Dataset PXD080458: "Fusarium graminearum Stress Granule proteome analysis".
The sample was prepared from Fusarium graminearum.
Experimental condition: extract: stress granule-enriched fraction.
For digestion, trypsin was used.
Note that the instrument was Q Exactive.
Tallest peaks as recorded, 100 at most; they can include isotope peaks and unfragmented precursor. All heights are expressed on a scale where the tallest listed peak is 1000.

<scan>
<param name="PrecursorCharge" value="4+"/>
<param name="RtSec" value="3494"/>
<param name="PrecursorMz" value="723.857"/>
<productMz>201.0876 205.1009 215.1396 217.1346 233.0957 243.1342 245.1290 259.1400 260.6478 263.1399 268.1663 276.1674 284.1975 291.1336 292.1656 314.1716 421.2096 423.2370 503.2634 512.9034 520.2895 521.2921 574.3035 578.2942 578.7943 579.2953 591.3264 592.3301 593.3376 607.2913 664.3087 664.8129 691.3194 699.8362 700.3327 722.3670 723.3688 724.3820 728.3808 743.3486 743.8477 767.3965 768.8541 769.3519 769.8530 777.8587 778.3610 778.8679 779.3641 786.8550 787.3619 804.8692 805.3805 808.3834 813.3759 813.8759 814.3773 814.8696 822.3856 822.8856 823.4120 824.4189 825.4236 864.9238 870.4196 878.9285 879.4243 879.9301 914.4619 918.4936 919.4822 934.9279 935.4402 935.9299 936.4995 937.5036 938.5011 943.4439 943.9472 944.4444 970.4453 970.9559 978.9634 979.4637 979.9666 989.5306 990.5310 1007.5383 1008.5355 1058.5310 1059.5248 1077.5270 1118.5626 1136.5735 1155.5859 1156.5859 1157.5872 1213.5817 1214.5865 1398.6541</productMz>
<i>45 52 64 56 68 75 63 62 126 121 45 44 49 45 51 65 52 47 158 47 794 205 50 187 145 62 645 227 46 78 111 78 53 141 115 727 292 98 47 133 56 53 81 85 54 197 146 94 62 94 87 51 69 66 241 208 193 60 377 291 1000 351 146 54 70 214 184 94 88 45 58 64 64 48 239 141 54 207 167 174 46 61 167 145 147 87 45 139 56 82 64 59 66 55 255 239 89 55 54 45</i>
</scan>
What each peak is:
* 276.17 = y2 +TR
* 423.24 = y3 +F
* 520.29 = y4 +P
* 260.65 = y4(2+)
* 591.33 = y5 +A
* 823.41 = y7 +TM
* 936.50 = y8 +L
* 1007.54 = y9 +A
* 1136.57 = y10 +E
* 292.17 = b2 +YK
* 421.21 = b3 +E
* 728.38 = b6 +LGH
* 914.46 = b7 +W
* 1213.58 = b10 +NNA
* 607.29 = b10(2+)
* 664.31 = b11(2+) +N
* 1398.65 = b12 +A
* 699.84 = b12(2+)
* 743.35 = b13(2+) +S
* 786.86 = b14(2+) +S
* 822.39 = b15(2+) +A
* 878.93 = b16(2+) +L
* 943.44 = b17(2+) +E
* 978.96 = b18(2+) +A
* 259.14 = y2-NH3
* 503.26 = y4-NH3
* 574.30 = y5-NH3
* 918.49 = y8-H2O
* 919.48 = y8-NH3
* 989.53 = y9-H2O
* 1118.56 = y10-H2O
* 691.32 = b12-NH3(2+)
* 777.86 = b14-H2O(2+)
* 813.38 = b15-H2O(2+)
* 870.42 = b16-NH3(2+)
* 934.93 = b17-NH3(2+)
* 970.45 = b18-NH3(2+)
* 1077.53 = b20-NH3(2+)
* 201.09 = internal EA
* 205.10 = internal TM-CO
* 215.14 = internal LT
* 217.13 = internal PF-CO
* 233.10 = internal TM
* 243.13 = internal EL
* 245.13 = internal PF
* 314.17 = internal ALE
* 521.29 = y4 iso1
* 592.33 = y5 iso1
* 593.34 = y5 iso2
* 664.81 = b11(2+) iso1
* 700.33 = b12(2+) iso1
* 743.85 = b13(2+) iso1
* 778.36 = b14-H2O(2+) iso1
* 778.87 = b14-H2O(2+) iso2
* 779.36 = b14-H2O(2+) iso3
* 787.36 = b14(2+) iso1
* 813.88 = b15-H2O(2+) iso1
* 814.38 = b15-H2O(2+) iso2
* 822.89 = b15(2+) iso1
* 824.42 = y7 iso1
* 825.42 = y7 iso2
* 879.42 = b16(2+) iso1
* 879.93 = b16(2+) iso2
* 937.50 = y8 iso1
* 938.50 = y8 iso2
* 943.95 = b17(2+) iso1
* 944.44 = b17(2+) iso2
* 979.46 = b18(2+) iso1
* 979.97 = b18(2+) iso2
* 990.53 = y9-H2O iso1
* 1008.54 = y9 iso1
* 1214.59 = b10 iso1
Proposed sequence: YKELGHWNNANASSALEALTMAPFTR
Probability: 0.99
Elemental formula: C128H194N36O39S
Calculated mass: 2891.4025 Da
Share of listed intensity explained: 76%
Protein match: Methyltransferase (FUG_LOCUS202887, A0A4E9DI74)
Location: 264-289
Species: Gibberella zeae
Neutral mass: 2891.399 Da